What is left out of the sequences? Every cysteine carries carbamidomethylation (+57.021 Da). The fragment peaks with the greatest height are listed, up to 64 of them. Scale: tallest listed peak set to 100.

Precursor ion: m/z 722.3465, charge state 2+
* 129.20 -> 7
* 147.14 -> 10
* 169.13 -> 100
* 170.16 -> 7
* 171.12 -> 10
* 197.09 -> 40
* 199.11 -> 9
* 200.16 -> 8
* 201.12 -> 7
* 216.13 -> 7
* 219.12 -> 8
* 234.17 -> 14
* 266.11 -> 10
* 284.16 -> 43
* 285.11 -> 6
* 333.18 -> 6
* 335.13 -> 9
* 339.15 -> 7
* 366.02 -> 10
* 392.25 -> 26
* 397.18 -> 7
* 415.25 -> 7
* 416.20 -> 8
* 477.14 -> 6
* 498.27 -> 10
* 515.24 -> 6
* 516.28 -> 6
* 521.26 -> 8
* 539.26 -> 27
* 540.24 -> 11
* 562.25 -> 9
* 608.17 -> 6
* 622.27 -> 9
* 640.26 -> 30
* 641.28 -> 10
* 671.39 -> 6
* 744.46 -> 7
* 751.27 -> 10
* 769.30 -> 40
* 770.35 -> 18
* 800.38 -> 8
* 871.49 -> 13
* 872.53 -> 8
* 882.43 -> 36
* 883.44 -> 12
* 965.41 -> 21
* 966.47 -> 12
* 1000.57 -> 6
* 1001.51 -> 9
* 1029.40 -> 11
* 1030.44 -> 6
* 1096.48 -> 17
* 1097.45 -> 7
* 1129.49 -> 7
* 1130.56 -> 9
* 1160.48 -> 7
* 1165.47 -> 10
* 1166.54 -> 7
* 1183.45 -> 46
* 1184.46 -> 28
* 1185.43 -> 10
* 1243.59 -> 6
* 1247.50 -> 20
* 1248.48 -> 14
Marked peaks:
a2	169.13
b3	284.16
b2	197.09
y7	769.30
y8	882.43
y6	640.26
y5	539.26
y4	392.25
y11	1247.50
y7 isotope	770.35
y2	234.17
y11 isotope	1248.48
y8 isotope	883.44
y9	1029.40
y5 isotope	540.24
y1	147.14
y6 isotope	641.28
b3-18	266.11
y7-18	751.27
b5	562.25
y6-18	622.27
y3	335.13
y5-18	521.26
y1-18	129.20
b4-18	397.18
y10	1160.48
b4	415.25
y2-18	216.13
y9^2	515.24
y9 isotope	1030.44
ID: PVSMM[Oxidation]IETFGTSK
Est. probability: 99%
Formula: C62H102N14O21S2
Calculated mass: 1442.6785 Da
Share of listed intensity explained: 62%
Protein match: S-adenosylmethionine synthase (metK, Q10VU5)
Measured neutral mass: 1442.678 Da
Order not fixed by the main ion series: P1-V2

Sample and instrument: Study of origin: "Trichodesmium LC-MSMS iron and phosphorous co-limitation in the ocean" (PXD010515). Sample source (organism): Trichodesmium erythraeum IMS101. Conditions of this sample: strain: IMS101. The digest was prepared with trypsin. Measurements were performed with Orbitrap Fusion as the instrument. Expect fragment mass errors of up to 0.5 m/z.